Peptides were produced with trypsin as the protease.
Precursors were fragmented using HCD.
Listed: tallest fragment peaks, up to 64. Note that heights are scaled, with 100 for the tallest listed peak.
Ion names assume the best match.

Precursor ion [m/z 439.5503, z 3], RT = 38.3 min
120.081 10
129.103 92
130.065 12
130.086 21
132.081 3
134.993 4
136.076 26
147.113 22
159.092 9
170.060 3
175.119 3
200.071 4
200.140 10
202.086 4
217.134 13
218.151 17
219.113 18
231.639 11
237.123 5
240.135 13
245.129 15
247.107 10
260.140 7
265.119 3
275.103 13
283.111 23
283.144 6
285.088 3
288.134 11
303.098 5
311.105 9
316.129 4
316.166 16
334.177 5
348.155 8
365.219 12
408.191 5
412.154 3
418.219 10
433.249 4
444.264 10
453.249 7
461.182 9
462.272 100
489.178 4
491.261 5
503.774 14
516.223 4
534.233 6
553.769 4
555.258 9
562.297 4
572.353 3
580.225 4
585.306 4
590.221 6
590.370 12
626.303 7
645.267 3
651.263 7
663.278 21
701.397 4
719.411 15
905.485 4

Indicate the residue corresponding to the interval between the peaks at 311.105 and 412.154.
The distance between the peaks is 101.049, which fits the residue mass of threonine (T), 101.048.

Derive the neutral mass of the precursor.
The calculation (m/z − 1.00728) × 3 returns 1315.629 Da.

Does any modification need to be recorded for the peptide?
The answer is yes: oxidation on M1.

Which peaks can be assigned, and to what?
147.113: y1
218.151: y2
365.219: y3
462.272: y4
231.639: y4++
590.370: y5
719.411: y6
905.485: y7
453.249: y7++
503.774: y8++
585.306: y9++
311.105: b2
412.154: b3
129.103: y1-H2O
130.086: y1-NH3
200.140: y2-H2O
444.264: y4-H2O
701.397: y6-H2O
247.107: b2-CH4SO
348.155: b3-CH4SO
534.233: b4-CH4SO
580.225: b4-H2O
663.278: b5-CH4SO
283.111: a2
418.219: prec-CH4SO+++
217.134: internal-PF-CO
219.113: internal-FA
237.123: internal-YT-CO
245.129: internal-PF
260.140: internal-TW-CO
265.119: internal-YT
288.134: internal-TW
316.129: internal-WE
316.166: internal-PFA
120.081: F immonium
136.076: Y immonium
159.092: W immonium

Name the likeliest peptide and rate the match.
1. M(+15.99)YTWEKPFAK, 0.99

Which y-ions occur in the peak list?
y1, y2, y3, y4, y5, y6, y7, y8 and y9.

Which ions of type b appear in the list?
b2 and b3.

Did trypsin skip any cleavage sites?
No.

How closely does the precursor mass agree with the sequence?
Using the theoretical m/z of 439.5496, one obtains an error of +1.5 ppm.